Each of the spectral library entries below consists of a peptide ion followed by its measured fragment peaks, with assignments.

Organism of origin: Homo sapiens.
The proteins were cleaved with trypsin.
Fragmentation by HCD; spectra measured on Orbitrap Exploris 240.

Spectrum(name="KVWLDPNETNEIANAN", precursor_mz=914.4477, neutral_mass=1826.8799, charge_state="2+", ions=[
    (102.055, 0.094, "immonium E"),
    (129.102, 0.893),
    (133.061, 0.330, "y1"),
    (136.075, 0.109),
    (138.055, 0.082),
    (141.066, 0.121),
    (158.092, 0.306),
    (159.091, 0.263, "immonium W"),
    (169.060, 0.086),
    (185.128, 0.105, "IA internal"),
    (186.087, 1.000, "y2-H2O"),
    (187.071, 0.274, "y2-NH3"),
    (199.107, 0.088),
    (204.099, 0.452, "y2"),
    (212.103, 0.238, "PN internal"),
    (226.082, 0.083, "NE-H2O internal"),
    (228.170, 0.157, "b2"),
    (244.092, 0.235, "NE internal"),
    (257.124, 0.335, "ANA internal"),
    (272.176, 0.157, "WL-CO internal"),
    (283.138, 0.184),
    (286.153, 0.159, "VW internal"),
    (299.172, 0.086, "IAN internal"),
    (300.170, 0.114, "WL internal"),
    (301.113, 0.203, "y3-NH3"),
    (318.140, 0.232, "y3"),
    (341.145, 0.231, "PNE internal"),
    (345.141, 0.124, "NET internal"),
    (354.140, 0.081),
    (355.123, 0.206),
    (357.175, 0.093, "NEI internal"),
    (370.208, 0.089, "IANA internal"),
    (372.152, 0.196, "y4-NH3"),
    (389.178, 0.240, "y4"),
    (398.171, 0.143),
    (414.248, 0.153, "b3"),
    (415.196, 0.159, "WLD internal"),
    (442.191, 0.094, "PNET internal"),
    (456.173, 0.107, "DPNE internal"),
    (499.336, 0.120, "a4"),
    (527.334, 0.325, "b4"),
    (590.789, 0.107, "b10-NH3^2"),
    (642.360, 0.797, "b5"),
    (655.304, 0.094, "b11-NH3^2"),
    (663.819, 0.429, "b11^2"),
    (685.276, 0.334, "PNETNE internal"),
    (724.364, 0.110),
    (755.882, 0.088, "b13^2"),
    (791.719, 0.094),
    (798.356, 0.108),
    (800.300, 0.150),
    (848.412, 0.105, "b15^2"),
    (849.432, 0.097),
    (883.077, 0.092),
    (982.508, 0.209, "b8"),
    (983.470, 0.115),
    (1054.481, 0.192),
    (1083.536, 0.134, "b9"),
    (1169.519, 0.083, "y11-NH3"),
    (1197.566, 0.093, "b10"),
    (1198.567, 0.093, "b10 M+1"),
    (1326.651, 0.255, "b11"),
    (1328.611, 0.087),
    (1439.703, 0.112, "b12")
])
Confidence in the match: firm, 99%

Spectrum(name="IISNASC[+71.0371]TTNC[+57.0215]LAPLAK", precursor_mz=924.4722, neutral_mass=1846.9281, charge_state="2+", ions=[
    (120.081, 0.026),
    (129.102, 0.125, "y1-H2O"),
    (130.086, 0.049, "y1-NH3"),
    (136.076, 0.034),
    (147.058, 0.034),
    (147.113, 0.116, "y1"),
    (158.092, 0.026, "NA-CO internal"),
    (183.149, 0.059, "PL-CO internal"),
    (186.088, 0.047, "NA internal"),
    (199.180, 0.480, "a2"),
    (200.139, 0.049, "y2-H2O"),
    (201.123, 0.046, "y2-NH3"),
    (202.082, 0.190, "SN internal"),
    (211.143, 0.084, "PL internal"),
    (212.104, 0.024),
    (218.150, 0.245, "y2"),
    (225.195, 0.034),
    (227.175, 0.208, "b2"),
    (255.108, 0.029, "SNA-H2O internal"),
    (273.119, 0.211, "SNA internal"),
    (282.180, 0.131, "LAP internal"),
    (296.197, 0.036, "b3-H2O"),
    (314.207, 0.053, "b3"),
    (315.166, 0.042, "ISN internal"),
    (328.114, 0.031),
    (331.233, 0.070, "y3"),
    (341.180, 0.027),
    (342.138, 0.059),
    (343.127, 0.030),
    (353.219, 0.026, "APLA internal"),
    (358.208, 0.032),
    (360.151, 0.032, "SNAS internal"),
    (368.195, 0.025),
    (386.202, 0.125, "ISNA internal"),
    (410.238, 0.032, "b4-H2O"),
    (411.225, 0.030, "b4-NH3"),
    (425.129, 0.024),
    (428.286, 1.000, "y4"),
    (438.199, 0.028),
    (442.157, 0.031),
    (454.264, 0.038),
    (455.224, 0.040),
    (457.244, 0.028),
    (481.314, 0.027),
    (482.261, 0.027, "b5-NH3"),
    (499.332, 0.208, "y5"),
    (612.409, 0.065, "y6"),
    (643.296, 0.033),
    (772.440, 0.070, "y7"),
    (779.988, 0.034),
    (797.131, 0.026),
    (881.938, 0.035),
    (886.485, 0.096, "y8"),
    (987.528, 0.123, "y9"),
    (1088.580, 0.139, "y10"),
    (1262.621, 0.136, "y11"),
    (1264.612, 0.034),
    (1293.547, 0.029),
    (1349.651, 0.178, "y12"),
    (1351.648, 0.056),
    (1420.672, 0.038, "b13"),
    (1421.666, 0.042, "b13 M+1"),
    (1621.727, 0.040),
    (1622.756, 0.044)
])
Confidence in the match: good, 90%

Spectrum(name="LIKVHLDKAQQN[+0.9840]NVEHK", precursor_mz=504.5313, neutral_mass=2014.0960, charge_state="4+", ions=[
    (101.071, 0.086, "immonium Q"),
    (102.055, 0.041, "immonium E"),
    (110.072, 0.350, "immonium H"),
    (120.081, 0.039),
    (129.102, 0.510, "y1-H2O"),
    (130.086, 0.081, "y1-NH3"),
    (133.061, 0.029),
    (136.076, 0.132),
    (145.097, 0.427),
    (145.108, 0.030),
    (147.113, 0.139, "y1"),
    (149.045, 0.038),
    (156.076, 0.068),
    (167.055, 0.185),
    (173.092, 0.185),
    (175.119, 0.079),
    (199.180, 0.332, "a2"),
    (207.113, 0.141, "y3^2"),
    (227.174, 0.051, "b2"),
    (235.107, 0.055),
    (237.134, 0.060),
    (239.093, 0.038),
    (242.186, 0.047),
    (249.098, 0.038),
    (251.149, 0.052),
    (266.161, 0.109, "y2-H2O"),
    (267.108, 0.035),
    (284.171, 0.131, "y2"),
    (299.061, 0.184),
    (301.059, 0.073),
    (339.665, 0.210),
    (359.026, 0.040),
    (365.230, 0.031, "KVH internal"),
    (388.192, 1.000),
    (395.201, 0.039, "y3-H2O"),
    (400.983, 0.084),
    (413.213, 0.048, "y3"),
    (416.034, 0.040),
    (418.995, 0.705),
    (480.219, 0.032, "NVEH internal"),
    (486.732, 0.062),
    (495.236, 0.041),
    (496.256, 0.086),
    (521.262, 0.072, "y13^3"),
    (554.278, 0.042, "y14^3"),
    (581.274, 0.069),
    (591.309, 0.047),
    (596.983, 0.060, "y15^3"),
    (626.321, 0.089, "y5"),
    (634.673, 0.046, "y16^3"),
    (649.320, 0.046),
    (678.323, 0.285),
    (712.856, 0.049, "y12^2"),
    (713.364, 0.065, "y12^2 M+1"),
    (741.347, 0.101, "y6"),
    (772.870, 0.034, "y13-NH3^2"),
    (775.376, 0.238),
    (781.389, 0.085, "y13^2"),
    (822.416, 0.034, "y14-NH3^2"),
    (830.914, 0.048, "y14^2"),
    (834.368, 0.037),
    (835.386, 0.341),
    (852.379, 0.045, "y7-NH3"),
    (906.416, 0.038)
])
Confidence in the match: good, 95%